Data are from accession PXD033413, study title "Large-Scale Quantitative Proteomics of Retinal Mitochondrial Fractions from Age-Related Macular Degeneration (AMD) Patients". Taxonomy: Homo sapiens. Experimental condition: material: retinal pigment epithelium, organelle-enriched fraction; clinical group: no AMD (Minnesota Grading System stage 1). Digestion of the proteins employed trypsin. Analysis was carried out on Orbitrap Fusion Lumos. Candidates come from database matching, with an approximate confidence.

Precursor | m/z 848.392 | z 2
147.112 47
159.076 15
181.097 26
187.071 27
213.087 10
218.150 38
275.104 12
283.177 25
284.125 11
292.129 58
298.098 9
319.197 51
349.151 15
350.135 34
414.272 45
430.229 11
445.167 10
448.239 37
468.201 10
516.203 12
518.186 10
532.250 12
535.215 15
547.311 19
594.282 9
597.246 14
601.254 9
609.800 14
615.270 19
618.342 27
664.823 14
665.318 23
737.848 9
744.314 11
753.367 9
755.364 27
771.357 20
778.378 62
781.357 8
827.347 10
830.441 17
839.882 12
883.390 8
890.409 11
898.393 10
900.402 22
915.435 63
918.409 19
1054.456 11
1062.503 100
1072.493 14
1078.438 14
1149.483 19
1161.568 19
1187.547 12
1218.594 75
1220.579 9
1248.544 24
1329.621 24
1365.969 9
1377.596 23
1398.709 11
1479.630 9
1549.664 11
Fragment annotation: y9 = 1062.50 | y11 = 1218.59 | y8 = 915.44 | y7 = 778.38 | int(YQ) = 292.13 | y3 = 319.20 | y1 = 147.11 | y2 = 218.15 | y4 = 448.24 | b3 = 350.14 | b2 = 187.07 | y13++ = 755.36 | y6 = 618.34 | b11 = 1248.54 | y12-NH3 = 1329.62 | y12-NH3++ = 665.32 | b12 = 1377.60 | b8-H2O = 900.40 | b8 = 918.41 | y5 = 547.31 | y10 = 1161.57 | b10 = 1149.48 | int(YQG) = 349.15 | b5 = 535.22 | a2 = 159.08 | b9 = 1078.44 | y11++ = 609.80 | y12-H2O++ = 664.82 | parent-NH3++ = 839.88 | int(FHC[+57.0215]A) = 516.20 | y4-H2O = 430.23 | b14 = 1549.66 | a8 = 890.41 | int(HC[+57.0215]AV) = 468.20 | int(FHC[+57.0215]) = 445.17 | b5-NH3 = 518.19 | int(HC[+57.0215]) = 298.10 | b7 = 781.36
Call: GEYQGVFHC[+57.0215]AVETAK
Confidence in the match: secure
PTMs: carbamidomethylation on C9
Matched intensity: 74%
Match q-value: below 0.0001
Species: Homo sapiens
Neutral mass: 1694.769 Da
Stretches of unproven order: G1-E2